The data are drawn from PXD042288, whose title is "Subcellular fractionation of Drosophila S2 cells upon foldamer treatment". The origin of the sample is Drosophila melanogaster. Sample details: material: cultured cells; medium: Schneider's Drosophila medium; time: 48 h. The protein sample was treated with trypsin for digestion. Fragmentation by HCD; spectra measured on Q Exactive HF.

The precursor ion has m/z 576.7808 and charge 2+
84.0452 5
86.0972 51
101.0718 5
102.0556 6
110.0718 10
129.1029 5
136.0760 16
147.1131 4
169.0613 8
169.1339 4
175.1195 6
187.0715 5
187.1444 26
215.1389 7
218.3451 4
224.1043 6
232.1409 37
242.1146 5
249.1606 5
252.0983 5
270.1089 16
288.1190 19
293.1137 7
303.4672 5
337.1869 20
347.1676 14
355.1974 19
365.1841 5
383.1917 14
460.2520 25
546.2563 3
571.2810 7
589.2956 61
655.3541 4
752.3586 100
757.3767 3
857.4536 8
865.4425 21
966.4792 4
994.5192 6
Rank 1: EGTLYELDGR
Assignment confidence: firm
Molecular formula: C49H77N13O19 | Mass error: +1.0 ppm | Cleavages seen: 8 of 9 | Protein match: Ubiquitin carboxyl-terminal hydrolase (Uch, P35122) | Taxon: Drosophila melanogaster | Observed mass: 1151.547 Da | Order not fixed by the main ion series: E1-G2
Labelled peaks:
84.0452  Imm-E-H2O
86.0972  Imm-L/I
102.0556  a1
136.0760  Imm-Y
169.0613  b2-H2O
175.1195  y1
187.0715  b2
187.1444  int. TL-CO
215.1389  int. TL
232.1409  y2
270.1089  b3-H2O
288.1190  b3
293.1137  int. YE
347.1676  y3
383.1917  b4-H2O
460.2520  y4
546.2563  b5-H2O
571.2810  y5-H2O
589.2956  y5
752.3586  y6
865.4425  y7